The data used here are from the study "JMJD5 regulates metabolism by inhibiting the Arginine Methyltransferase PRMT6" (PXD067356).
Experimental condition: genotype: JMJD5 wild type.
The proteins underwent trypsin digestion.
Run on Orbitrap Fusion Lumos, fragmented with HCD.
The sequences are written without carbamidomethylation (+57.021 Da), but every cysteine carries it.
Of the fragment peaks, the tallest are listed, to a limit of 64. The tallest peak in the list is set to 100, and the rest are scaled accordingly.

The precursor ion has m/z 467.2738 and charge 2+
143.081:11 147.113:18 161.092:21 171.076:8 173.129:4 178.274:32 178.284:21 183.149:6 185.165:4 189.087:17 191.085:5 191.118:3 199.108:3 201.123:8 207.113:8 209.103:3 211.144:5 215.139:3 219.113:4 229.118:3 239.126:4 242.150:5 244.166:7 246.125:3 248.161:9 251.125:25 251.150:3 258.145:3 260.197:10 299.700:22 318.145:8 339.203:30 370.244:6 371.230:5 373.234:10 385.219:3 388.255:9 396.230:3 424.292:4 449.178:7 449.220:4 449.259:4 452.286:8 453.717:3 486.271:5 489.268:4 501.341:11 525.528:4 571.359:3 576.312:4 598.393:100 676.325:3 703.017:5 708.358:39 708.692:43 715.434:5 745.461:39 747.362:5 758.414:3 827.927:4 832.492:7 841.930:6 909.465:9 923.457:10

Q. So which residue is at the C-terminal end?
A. Lysine, i.e. K.

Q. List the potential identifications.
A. TSFPLQIK
Conf.: firm, 99%

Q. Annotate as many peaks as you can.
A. 598.39 -> y_5; 745.46 -> y_6; 339.20 -> int PLQ; 299.70 -> y_5++; 161.09 -> a_2; 147.11 -> y_1; 189.09 -> b_2; 501.34 -> y_4; 373.23 -> y_6++; 260.20 -> y_2; 388.26 -> y_3; 318.15 -> b_3-H2O; 452.29 -> int PLQI; 171.08 -> b_2-H2O; 832.49 -> y_7; 370.24 -> y_3-H2O; 183.15 -> int PL-CO; 371.23 -> y_3-NH3; 486.27 -> int FPLQ; 242.15 -> int LQ; 211.14 -> int PL

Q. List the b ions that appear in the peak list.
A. b2.

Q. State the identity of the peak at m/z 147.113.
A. m/z 147.113 is identified as y_1, representing the last residue (K), charge 1+.